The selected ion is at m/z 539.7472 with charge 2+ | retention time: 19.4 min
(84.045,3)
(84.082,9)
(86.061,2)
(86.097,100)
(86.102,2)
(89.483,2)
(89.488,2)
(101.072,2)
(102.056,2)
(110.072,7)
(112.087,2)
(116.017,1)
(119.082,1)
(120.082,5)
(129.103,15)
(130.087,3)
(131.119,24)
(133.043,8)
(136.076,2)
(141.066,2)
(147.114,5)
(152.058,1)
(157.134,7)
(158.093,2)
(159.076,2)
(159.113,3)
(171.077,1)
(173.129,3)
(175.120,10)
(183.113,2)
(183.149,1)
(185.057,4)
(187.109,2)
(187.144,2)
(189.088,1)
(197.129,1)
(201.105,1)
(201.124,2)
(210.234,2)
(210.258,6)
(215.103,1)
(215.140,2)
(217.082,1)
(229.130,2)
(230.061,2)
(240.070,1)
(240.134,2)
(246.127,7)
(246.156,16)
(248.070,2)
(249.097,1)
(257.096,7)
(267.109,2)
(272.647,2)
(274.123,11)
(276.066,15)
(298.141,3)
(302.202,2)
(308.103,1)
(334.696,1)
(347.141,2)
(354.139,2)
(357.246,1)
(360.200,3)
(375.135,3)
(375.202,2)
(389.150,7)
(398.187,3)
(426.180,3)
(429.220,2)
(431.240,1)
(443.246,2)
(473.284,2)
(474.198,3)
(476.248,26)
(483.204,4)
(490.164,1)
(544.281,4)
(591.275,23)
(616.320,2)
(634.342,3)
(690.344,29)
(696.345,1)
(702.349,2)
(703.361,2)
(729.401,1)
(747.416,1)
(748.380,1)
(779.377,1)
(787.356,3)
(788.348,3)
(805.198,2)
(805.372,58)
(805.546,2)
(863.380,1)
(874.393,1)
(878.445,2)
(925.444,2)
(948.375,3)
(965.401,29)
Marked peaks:
Imm-E-H2O 84.05
Imm-L/I 86.10
Imm-E 102.06
Imm-R-NH3 112.09
Imm-C(cam) 133.04
y1-NH3 158.09
y1 175.12
internal-DV-CO 187.11
internal-DT-CO 189.09
internal-DV 215.10
internal-DT 217.08
y2-NH3 229.13
a2 246.13
y2 246.16
internal-C[Carbamidomethyl]D-CO 248.07
b2 274.12
internal-C[Carbamidomethyl]D 276.07
internal-C[Carbamidomethyl]DV 375.14
y3 375.20
b3 389.15
y8-H2O 2+ 474.20
y4 476.25
y8 2+ 483.20
internal-C[Carbamidomethyl]DVD 490.16
y5 591.28
y6 690.34
y7-H2O 787.36
y7-NH3 788.35
y7 805.37
y8-NH3 948.38
y8 965.40
Candidates, best first:
- IC[Carbamidomethyl]DVDTEAR | confident
Modifications: carbamidomethylation on C2
Formula: C42H71N13O18S
Intensity explained: 66%
Neutral mass: 1077.480 Da

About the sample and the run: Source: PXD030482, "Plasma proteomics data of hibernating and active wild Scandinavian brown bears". The sample was obtained from Ursus arctos arctos. Sample conditions: material: blood plasma (EDTA); extract: 50K MWCO filter permeate. Protease for the digest: trypsin. MS instrument: Q Exactive HF | fragmentation: HCD.